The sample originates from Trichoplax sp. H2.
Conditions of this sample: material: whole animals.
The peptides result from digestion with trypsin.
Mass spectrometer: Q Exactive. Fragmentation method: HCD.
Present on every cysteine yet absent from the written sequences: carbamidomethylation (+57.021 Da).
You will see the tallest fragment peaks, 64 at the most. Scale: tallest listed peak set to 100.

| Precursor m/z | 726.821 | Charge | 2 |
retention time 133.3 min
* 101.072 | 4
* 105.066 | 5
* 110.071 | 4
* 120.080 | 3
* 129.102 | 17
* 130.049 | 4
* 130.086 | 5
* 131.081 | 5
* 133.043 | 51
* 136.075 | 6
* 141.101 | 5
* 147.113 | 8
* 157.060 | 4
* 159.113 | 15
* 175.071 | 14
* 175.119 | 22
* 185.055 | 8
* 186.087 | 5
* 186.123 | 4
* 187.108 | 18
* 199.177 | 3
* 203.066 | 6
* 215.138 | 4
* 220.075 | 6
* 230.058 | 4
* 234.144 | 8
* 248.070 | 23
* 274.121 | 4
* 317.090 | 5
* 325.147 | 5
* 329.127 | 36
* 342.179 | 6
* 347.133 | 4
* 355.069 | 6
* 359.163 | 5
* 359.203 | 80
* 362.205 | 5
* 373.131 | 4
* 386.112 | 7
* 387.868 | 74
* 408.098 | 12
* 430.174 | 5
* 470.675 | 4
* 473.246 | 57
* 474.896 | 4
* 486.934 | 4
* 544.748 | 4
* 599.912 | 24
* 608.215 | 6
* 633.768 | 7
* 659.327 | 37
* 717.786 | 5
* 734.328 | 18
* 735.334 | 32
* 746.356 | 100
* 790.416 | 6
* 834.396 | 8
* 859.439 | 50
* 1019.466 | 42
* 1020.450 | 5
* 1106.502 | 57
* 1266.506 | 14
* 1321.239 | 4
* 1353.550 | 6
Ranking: {"VSCSCLSWNPSR": 0.99}
Modified residues: only the fixed ones | Share of listed intensity explained: 63% | Neutral mass: 1451.627 Da
Fragment assignments: {"175.12": "y_1", "359.20": "y_3", "473.25": "y_4", "659.33": "y_5", "746.36": "y_6", "859.44": "y_7", "1019.47": "y_8", "1106.50": "y_9", "633.77": "y_10(2+)", "1353.55": "y_11", "187.11": "b_2", "347.13": "b_3", "342.18": "y_3-17", "544.75": "y_9-18(2+)", "329.13": "b_3-18", "159.11": "a_2", "220.08": "internal-SC-28", "230.06": "internal-SC-18", "248.07": "internal-SC", "274.12": "internal-CL", "408.10": "internal-CSC", "133.04": "immonium C(cam)"}